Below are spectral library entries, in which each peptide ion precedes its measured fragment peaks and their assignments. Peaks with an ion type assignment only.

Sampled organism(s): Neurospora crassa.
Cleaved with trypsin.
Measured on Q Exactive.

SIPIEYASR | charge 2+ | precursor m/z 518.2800
625.295; 999 <y5>
183.150; 903 <IP-CO internal>
173.129; 750 <a2>
835.432; 506 <y7>
738.380; 434 <y6>
496.253; 363 <y4>
211.145; 281 <IP internal>
175.119; 196 <y1>
201.124; 137 <b2>
340.187; 133 <PIE internal>
607.285; 122 <y5-H2O>
418.220; 108 <y7^2+>
136.076; 104 <imm. Y>
158.093; 57 <y1-NH3>
316.163; 56 <y3-NH3>
333.188; 54 <y3>
245.125; 51 <y2-NH3>
159.077; 30 <AS internal>
818.407; 29 <y7-NH3>
131.082; 28 <AS-CO internal>
608.274; 28 <y5-NH3>
479.226; 22 <y4-NH3>
243.135; 21 <IE internal>
215.139; 21 <IE-CO internal>
262.151; 18 <y2>
Estimated probability: 0.99

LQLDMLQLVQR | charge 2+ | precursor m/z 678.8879
242.151; 999 <b2>
1115.629; 836 <y9>
1002.542; 594 <y8>
887.517; 544 <y7>
175.120; 534 <y1>
756.474; 380 <y6>
225.124; 374 <b2-NH3>
643.391; 352 <y5>
104.054; 274 <imm. M>
515.331; 225 <y4>
303.179; 186 <y2>
101.072; 173 <imm. Q>
402.246; 161 <y3>
201.124; 146 <LD-CO internal>
214.155; 126 <a2>
360.159; 116 <LDM internal>
355.236; 110 <b3>
286.153; 109 <y2-NH3>
229.119; 99 <LD internal>
158.093; 85 <y1-NH3>
601.298; 83 <b5>
1226.648; 81 <y10-NH3>
357.177; 80 <QLD internal>
626.359; 80 <y5-NH3>
613.339; 71 <y10-H2O^2+>
185.165; 67 <LV-CO internal>
470.261; 67 <b4>
385.219; 64 <y3-NH3>
224.140; 64 <b2-H2O>
112.088; 56 <imm. R-NH3>
341.220; 51 <QLV internal>
213.161; 38 <LV internal>
247.074; 37 <DM internal>
228.134; 37 <VQ internal>
498.301; 36 <y4-NH3>
Estimated probability: 0.99

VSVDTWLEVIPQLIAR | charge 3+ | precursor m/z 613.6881
697.438; 999 <y6>
175.120; 228 <y1>
349.224; 146 <y6^2+>
102.056; 136 <imm. E>
600.387; 133 <y5>
472.326; 131 <y4>
159.092; 117 <imm. W>
159.113; 84 <a2>
187.108; 75 <b2>
810.519; 65 <y7>
101.072; 60 <imm. Q>
397.254; 49 <y7-NH3^2+>
359.241; 46 <y3>
1038.625; 45 <y9>
Estimated probability: 0.90

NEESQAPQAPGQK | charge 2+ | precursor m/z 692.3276
429.247; 999 <y4>
725.396; 585 <y7>
244.093; 392 <b2>
216.099; 302 <a2>
500.285; 253 <y5>
796.434; 210 <y8>
373.136; 206 <b3>
226.083; 165 <b2-H2O>
283.141; 164 <PGQ internal>
297.156; 140 <QAP internal>
199.072; 126 <ES-H2O internal>
129.103; 103 <y1-H2O>
102.056; 92 <imm. E>
332.192; 88 <y3>
356.110; 83 <b3-NH3>
226.119; 77 <PQ internal>
227.067; 74 <b2-NH3>
101.072; 70 <imm. Q>
258.145; 67 <y2-NH3>
412.219; 50 <y4-NH3>
147.113; 49 <y1>
579.288; 47 <PQAPGQ internal>
460.166; 45 <b4>
411.239; 39 <y4-H2O>
354.176; 29 <QAPG internal>
1140.559; 29 <y11>
363.202; 28 <y7^2+>
907.458; 26 <y9-NH3>
368.194; 25 <APQA internal>
659.265; 24 <b6>
355.123; 23 <b3-H2O>
442.159; 21 <b4-H2O>
611.313; 21 <y6-NH3>
275.173; 19 <y2>
169.097; 16 <AP internal>
217.082; 16 <ES internal>
345.141; 16 <a3>
257.161; 15 <y2-H2O>
186.087; 14 <GQ internal>
Estimated probability: 0.99